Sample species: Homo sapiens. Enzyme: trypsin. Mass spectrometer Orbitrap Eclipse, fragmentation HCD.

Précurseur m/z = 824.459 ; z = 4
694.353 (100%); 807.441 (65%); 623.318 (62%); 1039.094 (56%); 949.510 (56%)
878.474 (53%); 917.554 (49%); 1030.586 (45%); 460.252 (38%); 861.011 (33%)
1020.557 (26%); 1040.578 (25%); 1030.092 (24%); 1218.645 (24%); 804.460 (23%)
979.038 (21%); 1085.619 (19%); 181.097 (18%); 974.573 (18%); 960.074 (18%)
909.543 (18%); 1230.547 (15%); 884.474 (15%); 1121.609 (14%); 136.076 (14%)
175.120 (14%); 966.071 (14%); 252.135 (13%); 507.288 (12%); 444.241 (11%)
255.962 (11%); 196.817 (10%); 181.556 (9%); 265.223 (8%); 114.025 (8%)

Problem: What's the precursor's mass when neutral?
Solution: A neutral mass of 3293.807 Da follows from (m/z − 1.00728) × 4.

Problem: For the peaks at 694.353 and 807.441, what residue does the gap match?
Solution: The gap is 113.088, which matches leucine or isoleucine (L/I), residue mass 113.084.

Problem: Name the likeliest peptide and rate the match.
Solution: QATKDAGVIAGLNVLRIINEPTAAAIAYGLDR [99%]

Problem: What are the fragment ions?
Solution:
694.353	y6
807.441	y7
623.318	y5
1039.094	b20++
949.510	y9
878.474	y8
917.554	b18++
1030.586	b20-NH3++
460.252	y4
861.011	b17++
1020.557	y10
1030.092	b20-H2O++
1218.645	y12
804.460	b16++
979.038	y18++
1085.619	y20++
974.573	b19++
884.474	b9
1121.609	y11
136.076	Imm-Y
175.120	y1
966.071	b19-NH3++

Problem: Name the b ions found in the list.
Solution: b9, b16, b17, b18, b19 and b20.